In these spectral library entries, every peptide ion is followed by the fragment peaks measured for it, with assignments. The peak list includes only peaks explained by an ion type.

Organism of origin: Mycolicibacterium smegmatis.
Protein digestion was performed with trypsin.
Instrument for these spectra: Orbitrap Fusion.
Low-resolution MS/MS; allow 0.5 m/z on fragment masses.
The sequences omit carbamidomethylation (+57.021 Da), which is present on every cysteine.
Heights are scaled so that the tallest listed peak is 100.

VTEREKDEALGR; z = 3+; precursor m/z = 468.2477
157.12;4 = y1-H2O,
173.18;9 = a2 or y3++,
175.10;19 = y1,
201.15;4 = b2,
232.12;9 = y2,
328.21;4 = y3-NH3,
345.21;10 = y3,
416.30;21 = y4,
417.29;4 = y4 isotope,
429.81;4 = b7++,
435.56;8 = y11+++,
527.36;8 = y5-H2O,
537.43;10 = y9++,
545.33;21 = y5,
546.33;5 = y5 isotope,
593.04;9 = y10-H2O++,
602.00;29 = y10++,
652.57;100 = y11++,
660.39;13 = y6,
788.35;4 = y7
P(correct): 0.99

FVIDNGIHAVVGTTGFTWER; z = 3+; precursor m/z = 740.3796
175.14;18 = y1,
219.17;100 = a2,
247.13;30 = b2,
591.39;10 = y4,
721.41;17 = y5-NH3,
722.42;8 = y5-NH3 isotope,
730.97;13 = y13++,
795.40;17 = y6,
856.54;7 = b17-H2O++,
865.62;19 = b17++,
896.53;9 = b8 or y7,
986.89;12 = y18++,
1054.49;27 = y9,
1055.53;15 = y9 isotope,
1153.63;22 = y10,
1154.63;18 = y10 isotope,
1252.68;15 = y11,
1253.68;12 = y11 isotope,
1323.73;13 = y12 or b13
P(correct): 0.99

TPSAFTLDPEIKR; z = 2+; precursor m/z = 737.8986
171.15;35 = a2,
175.13;35 = y1,
199.09;17 = b2,
258.14;32 = a3,
286.23;38 = b3,
357.19;26 = b4,
577.26;22 = a6,
642.52;100 = y5,
643.46;36 = y5 isotope,
687.41;20 = y12++,
729.31;34 = precursor-H2O++,
833.48;27 = b8,
971.56;25 = y8,
972.41;17 = y8 isotope,
1118.58;20 = y9
P(correct): 0.99

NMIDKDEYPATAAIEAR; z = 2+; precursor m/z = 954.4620
136.08;13 = immonium Y,
175.16;48 = y1,
218.15;35 = a2,
229.18;13 = b2-NH3 or y2-NH3,
246.15;57 = b2 or y2,
359.24;32 = b3,
474.23;12 = b4,
596.35;13 = y11++,
630.39;14 = y6,
717.53;26 = b6,
832.23;12 = y15++ or b15++,
899.58;100 = y9,
900.62;28 = y9 isotope,
945.74;23 = precursor-H2O++,
1062.63;27 = y10,
1191.72;24 = y11,
1306.68;36 = y12,
1307.69;17 = y12 isotope
P(correct): 0.99

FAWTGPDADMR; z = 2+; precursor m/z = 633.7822
157.12;15 = y1-H2O,
159.12;100 = immonium W,
175.15;15 = y1,
191.21;29 = a2,
219.21;57 = b2,
288.13;14 = y2-H2O,
306.20;77 = y2,
352.77;22 = y6++,
704.34;33 = y6,
761.29;47 = y7,
762.15;16 = y7 isotope,
862.43;40 = y8,
933.45;35 = a9,
1048.43;9 = y9
P(correct): 0.99